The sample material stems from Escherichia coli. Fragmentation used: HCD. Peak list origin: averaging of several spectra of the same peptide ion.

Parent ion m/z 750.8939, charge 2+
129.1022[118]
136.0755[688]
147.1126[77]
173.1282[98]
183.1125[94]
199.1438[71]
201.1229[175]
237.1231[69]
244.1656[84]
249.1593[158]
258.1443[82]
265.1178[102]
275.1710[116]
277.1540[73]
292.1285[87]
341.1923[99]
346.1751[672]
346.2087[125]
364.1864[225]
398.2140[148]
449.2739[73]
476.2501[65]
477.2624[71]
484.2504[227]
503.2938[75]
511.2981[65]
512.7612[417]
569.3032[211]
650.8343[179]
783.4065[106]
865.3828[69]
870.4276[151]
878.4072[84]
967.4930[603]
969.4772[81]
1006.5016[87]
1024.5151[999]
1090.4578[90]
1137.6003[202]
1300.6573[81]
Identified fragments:
1024.52  y10
136.08  imm. Y
346.18  b3-H2O
967.49  y9
512.76  y10^2
484.25  y9^2
364.19  b3
569.30  y11^2
1137.60  y11
650.83  y12^2
201.12  b2
249.16  internal YL-CO
398.21  y3
129.10  y1-H2O
783.41  y7
265.12  internal TY
341.19  y2
173.13  a2
183.11  b2-H2O
1006.50  y10-H2O
1300.66  y12
147.11  y1
277.15  internal YL
237.12  internal TY-CO
511.30  y4
Candidate peptides:
1. VTYLGPSGSQIGH[+57.0215]K: 0.70
2. VTYIGPSGSQIGH[+57.0215]K: 0.30